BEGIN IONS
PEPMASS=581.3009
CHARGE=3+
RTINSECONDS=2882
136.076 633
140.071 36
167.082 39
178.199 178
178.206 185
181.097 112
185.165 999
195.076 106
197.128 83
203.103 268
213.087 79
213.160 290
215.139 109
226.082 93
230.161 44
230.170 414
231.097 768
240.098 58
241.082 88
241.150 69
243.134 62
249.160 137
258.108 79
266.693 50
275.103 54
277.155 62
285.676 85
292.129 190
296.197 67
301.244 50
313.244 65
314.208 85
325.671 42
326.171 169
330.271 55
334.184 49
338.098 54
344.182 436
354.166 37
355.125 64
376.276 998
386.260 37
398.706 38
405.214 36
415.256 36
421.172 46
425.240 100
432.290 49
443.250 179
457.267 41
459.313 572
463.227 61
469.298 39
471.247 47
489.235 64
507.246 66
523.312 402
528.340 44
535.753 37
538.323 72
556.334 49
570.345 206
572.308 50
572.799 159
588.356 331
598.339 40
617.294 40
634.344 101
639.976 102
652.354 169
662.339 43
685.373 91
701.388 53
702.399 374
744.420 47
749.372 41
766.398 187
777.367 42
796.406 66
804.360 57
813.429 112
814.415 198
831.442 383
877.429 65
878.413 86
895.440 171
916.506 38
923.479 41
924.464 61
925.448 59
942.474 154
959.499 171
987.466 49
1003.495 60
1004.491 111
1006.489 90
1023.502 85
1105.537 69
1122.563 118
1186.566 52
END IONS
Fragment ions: [(376.276, "y1+"), (523.312, "y2+"), (652.354, "y3+"), (766.398, "y4+"), (895.440, "y5+"), (1023.502, "y6+"), (1186.566, "y7+"), (213.160, "b2+"), (314.208, "b3+"), (443.250, "b4+"), (556.334, "b5+"), (459.313, "y2-CH4SO+"), (588.356, "y3-CH4SO+"), (634.344, "y3-H2O+"), (702.399, "y4-CH4SO+"), (749.372, "y4-NH3+"), (831.442, "y5-CH4SO+"), (877.429, "y5-H2O+"), (878.413, "y5-NH3+"), (959.499, "y6-CH4SO+"), (1122.563, "y7-CH4SO+"), (296.197, "b3-H2O+"), (425.240, "b4-H2O+"), (538.323, "b5-H2O+"), (701.388, "b6-H2O+"), (185.165, "a2+"), (415.256, "a4+"), (528.340, "a5+"), (326.171, "internal ITE-H2O"), (344.182, "internal ITE"), (405.214, "internal LYQ"), (421.172, "internal YQE"), (457.267, "internal ITEL"), (507.246, "internal TELY"), (136.076, "immonium Y"), (230.170, "cleaved tag")]
Best hit: VITELYQENEM[+15.9949]K[+229.1629]
Confidence: high, 99%
Close rivals: nothing close
Modifications: oxidation on M11 and a TMT 6/10/11-plex tag on K12 | Monoisotopic mass: 1740.8807 Da | Bonds covered: 10 of 11 | From protein: Melanoma inhibitory activity protein 2 (Mia2, Q91ZV0) | Organism: Mus musculus | Precursor neutral mass: 1740.881 Da

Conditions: Species: Mus musculus. Sample details: run type: fraction series; material: liver; genotype: Hlcs floxed; time: 24 h fasted; tmt mix: eGFP-injected control and iCre-injected Hlcs liver knockout; fraction: 21. The enzyme used for digestion was trypsin. For these measurements the instrument was Orbitrap Fusion Lumos and fragmentation was done by HCD.